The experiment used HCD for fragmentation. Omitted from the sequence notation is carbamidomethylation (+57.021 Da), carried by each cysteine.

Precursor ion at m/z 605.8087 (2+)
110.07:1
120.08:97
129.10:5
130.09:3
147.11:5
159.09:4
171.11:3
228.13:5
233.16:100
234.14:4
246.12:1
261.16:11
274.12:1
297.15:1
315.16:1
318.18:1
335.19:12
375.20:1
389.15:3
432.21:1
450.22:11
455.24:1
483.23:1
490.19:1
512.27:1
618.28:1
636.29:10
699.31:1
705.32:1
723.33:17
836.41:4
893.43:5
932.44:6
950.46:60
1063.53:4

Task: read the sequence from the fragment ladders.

Precursor m/z 605.8087, charge 2+, neutral mass 1209.603 Da.

For the y series, read from the C-terminus and start from water plus a proton (19.018):
y1 147.11: +128.09 = K
y2 234.14: +87.03 = S
y3 335.19: +101.05 = T
y4 450.22: +115.03 = D
y5 636.29: +186.07 = W
y6 723.33: +87.04 = S
y7 836.41: +113.08 = L/I
y8 893.43: +57.02 = G
y9 950.46: +57.03 = G
y10 1063.53: +113.07 = L/I
Remaining mass between the last y ion and MH+: 147.08 = F

For the b series, read from the N-terminus and start from a proton (1.007):
b2 261.16: +260.15 = a mass that would fit F + L/I
b3 318.18: +57.02 = G
b4 375.20: +57.02 = G

With a calculated mass of 1209.603 Da, FIGGLSWDTSK is the matched peptide. Note that the steps do not separate L from I.

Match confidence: 0.99
What each peak is: a2 = 233.16 | imm. F = 120.08 | y9 = 950.46 | y6 = 723.33 | y3 = 335.19 | y4 = 450.22 | b2 = 261.16 | y5 = 636.29 | y9-H2O = 932.44 | y8 = 893.43 | int. IGG = 228.13 | y1 = 147.11 | y1-H2O = 129.10 | imm. W = 159.09 | y7 = 836.41 | y2 = 234.14 | y10 = 1063.53 | y1-NH3 = 130.09 | int. SWD = 389.15 | int. IG = 171.11 | y6-H2O = 705.32 | y4-H2O = 432.21 | int. GGLS = 315.16 | b3 = 318.18 | int. SW = 274.12 | int. SW-CO = 246.12 | y5-H2O = 618.28 | int. SWDT = 490.19 | b4 = 375.20